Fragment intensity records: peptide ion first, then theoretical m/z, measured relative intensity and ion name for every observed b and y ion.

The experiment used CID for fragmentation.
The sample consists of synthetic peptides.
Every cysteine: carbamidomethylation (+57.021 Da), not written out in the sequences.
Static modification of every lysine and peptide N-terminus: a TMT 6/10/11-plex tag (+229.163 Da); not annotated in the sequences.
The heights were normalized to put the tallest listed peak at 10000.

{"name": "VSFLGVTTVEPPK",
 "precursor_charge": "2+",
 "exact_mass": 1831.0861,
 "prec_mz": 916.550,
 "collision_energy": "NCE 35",
 "data": {"329.239": [500, "b1+"], "376.276": [4199, "y1+"], "416.271": [600, "b2+"], "473.328": [1300, "y2+"], "563.339": [1600, "b3+"], "570.381": [10000, "y3+"], "676.423": [2000, "b4+"], "699.424": [1600, "y4+"], "733.445": [2700, "b5+"], "798.492": [700, "y5+"], "832.513": [3301, "b6+"], "899.540": [1100, "y6+"], "933.561": [1400, "b7+"], "1000.588": [2400, "y7+"], "1034.608": [1100, "b8+"], "1099.656": [1300, "y8+"], "1133.677": [1200, "b9+"], "1156.677": [1600, "y9+"], "1262.719": [9302, "b10+"], "1269.762": [600, "y10+"], "1359.772": [200, "b11+"], "1416.830": [300, "y11+"], "1503.862": [600, "y12+"]}}

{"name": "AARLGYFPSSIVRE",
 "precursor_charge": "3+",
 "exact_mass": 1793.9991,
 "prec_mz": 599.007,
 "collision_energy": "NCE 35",
 "data": {"264.676": [1000, "b3++"], "394.219": [2000, "y7++"], "431.261": [1500, "b6++"], "467.753": [500, "y8++"], "504.795": [4500, "b7++"], "516.314": [500, "y4+"], "603.346": [1000, "y5+"], "640.353": [7998, "b10++"], "641.430": [2500, "b4+"], "690.378": [2000, "y6+"], "696.896": [10000, "b11++"], "698.451": [3000, "b5+"], "746.430": [6499, "b12++"], "747.907": [3000, "y13++"], "787.431": [8999, "y7+"], "934.499": [1000, "y8+"]}}

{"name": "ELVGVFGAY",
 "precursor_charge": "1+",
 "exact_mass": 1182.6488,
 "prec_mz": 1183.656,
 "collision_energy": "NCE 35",
 "data": {"359.213": [1300, "b1+"], "472.297": [3301, "b2+"], "571.365": [4900, "b3+"], "628.387": [6802, "b4+"], "712.366": [100, "y7+"], "727.455": [10000, "b5+"], "825.451": [300, "y8+"], "874.524": [7900, "b6+"], "931.545": [6401, "b7+"], "1002.582": [9302, "b8+"]}}

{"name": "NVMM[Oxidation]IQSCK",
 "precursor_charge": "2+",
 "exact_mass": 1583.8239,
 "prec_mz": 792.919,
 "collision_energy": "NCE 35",
 "data": {"443.282": [5000, "b2+"], "574.322": [5000, "b3+"], "623.338": [5000, "y3+"], "751.397": [10000, "y4+"], "1142.557": [5000, "y7+"]}}